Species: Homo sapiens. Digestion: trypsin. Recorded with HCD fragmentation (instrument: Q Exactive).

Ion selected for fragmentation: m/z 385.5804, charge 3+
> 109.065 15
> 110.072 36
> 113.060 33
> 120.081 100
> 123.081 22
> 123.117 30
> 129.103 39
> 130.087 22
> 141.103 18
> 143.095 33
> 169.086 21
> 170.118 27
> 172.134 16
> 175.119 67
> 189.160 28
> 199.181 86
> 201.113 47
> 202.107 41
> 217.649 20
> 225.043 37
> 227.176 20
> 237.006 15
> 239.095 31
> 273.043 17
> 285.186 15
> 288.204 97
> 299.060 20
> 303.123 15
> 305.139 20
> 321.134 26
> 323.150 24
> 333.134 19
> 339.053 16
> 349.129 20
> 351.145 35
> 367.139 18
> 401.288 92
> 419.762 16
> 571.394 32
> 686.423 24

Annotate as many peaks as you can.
{"y1": 175.12, "y2": 288.20, "y3": 401.29, "y5": 571.39, "y6": 686.42, "b2": 227.18, "a2": 199.18}

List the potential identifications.
LIK[+114.0429]DGLIIR
Confidence: 99%

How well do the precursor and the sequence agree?
Compared with the calculated m/z (385.5800), the error amounts to +0.9 ppm.

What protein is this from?
Large ribosomal subunit protein eL19 (RPL19, P84098), residues 44 to 52.

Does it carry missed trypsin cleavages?
No missed sites.

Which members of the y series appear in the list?
y1, y2, y3, y5 and y6.